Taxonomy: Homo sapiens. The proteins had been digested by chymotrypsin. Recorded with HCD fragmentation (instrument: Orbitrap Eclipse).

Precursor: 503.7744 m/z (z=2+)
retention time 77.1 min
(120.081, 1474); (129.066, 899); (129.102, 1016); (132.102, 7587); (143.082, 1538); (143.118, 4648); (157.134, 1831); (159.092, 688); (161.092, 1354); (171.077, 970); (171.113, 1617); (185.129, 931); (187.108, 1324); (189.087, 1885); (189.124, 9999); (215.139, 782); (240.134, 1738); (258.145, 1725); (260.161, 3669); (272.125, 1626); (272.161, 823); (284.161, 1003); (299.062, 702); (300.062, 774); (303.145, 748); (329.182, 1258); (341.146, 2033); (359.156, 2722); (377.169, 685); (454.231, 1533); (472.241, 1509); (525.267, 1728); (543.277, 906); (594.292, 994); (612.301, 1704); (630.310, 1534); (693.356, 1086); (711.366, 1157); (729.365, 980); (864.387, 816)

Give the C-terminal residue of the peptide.
It is leucine or isoleucine (L/I).

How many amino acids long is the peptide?
It contains 11 residues.

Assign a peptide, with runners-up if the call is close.
STTSIASVAGL
Confidence: firm

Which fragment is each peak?
AG internal 129.066
y1 132.102
IA-CO internal 157.134
a2 161.092
b2-H2O 171.077
y2-H2O 171.113
IA internal 185.129
SV internal 187.108
b2 189.087
y2 189.124
ASV-H2O internal 240.134
ASV internal 258.145
y3 260.161
b3-H2O 272.125
SIA internal 272.161
ASVA internal 329.182
b4-H2O 359.156
b4 377.169
b5-H2O 472.241
b6-H2O 543.277
b7-H2O 630.310

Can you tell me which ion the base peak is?
m/z 189.124 corresponds to y2, i.e. the last 2 residues (GL), charge 1+.

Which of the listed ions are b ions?
b2 and b4.

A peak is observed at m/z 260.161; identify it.
What appears at m/z 260.161 is y3, namely the last 3 residues (AGL), charge 1+.